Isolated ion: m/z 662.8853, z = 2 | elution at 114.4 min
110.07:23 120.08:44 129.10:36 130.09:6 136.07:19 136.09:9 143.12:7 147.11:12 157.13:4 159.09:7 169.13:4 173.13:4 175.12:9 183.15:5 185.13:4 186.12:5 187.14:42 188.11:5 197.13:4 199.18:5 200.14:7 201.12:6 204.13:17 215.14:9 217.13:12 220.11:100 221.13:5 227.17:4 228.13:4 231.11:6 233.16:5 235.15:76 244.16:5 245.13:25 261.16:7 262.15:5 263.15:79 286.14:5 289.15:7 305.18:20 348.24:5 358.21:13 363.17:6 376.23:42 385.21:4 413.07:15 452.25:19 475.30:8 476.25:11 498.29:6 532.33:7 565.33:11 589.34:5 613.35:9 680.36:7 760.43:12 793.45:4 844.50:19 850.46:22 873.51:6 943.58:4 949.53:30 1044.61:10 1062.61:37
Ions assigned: 110.07: immonium H, 120.08: immonium F, 129.10: y1-H2O, 130.09: y1-NH3, 147.11: y1, 186.12: y2-H2O, 204.13: y2, 233.16: internal IF-CO, 235.15: a2, 261.16: internal IF, 263.15: b2, 286.14: internal GID, 305.18: y3, 348.24: a3, 376.23: b3, 385.21: internal VGID, 452.25: y4, 475.30: b4, 532.33: b5, 565.33: y5, 680.36: y6, 760.43: b7, 793.45: y7, 850.46: y8, 873.51: b8, 949.53: y9, 1062.61: y10
Rank 1: [Delta:H(2)C(2)]-VHLVGIDIFTGK 0.75
Observed mass: 1323.756 Da

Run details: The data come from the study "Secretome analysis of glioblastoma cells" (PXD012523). Taxonomy: Homo sapiens. Sample conditions: strain: LN308 glioblastoma cell line; material: conditioned medium (secretome); medium: serum-free DMEM; extract: ethanol-precipitated proteins, tryptic digest. Protease used: trypsin. Spectra were acquired by HCD fragmentation; the instrument was Q Exactive.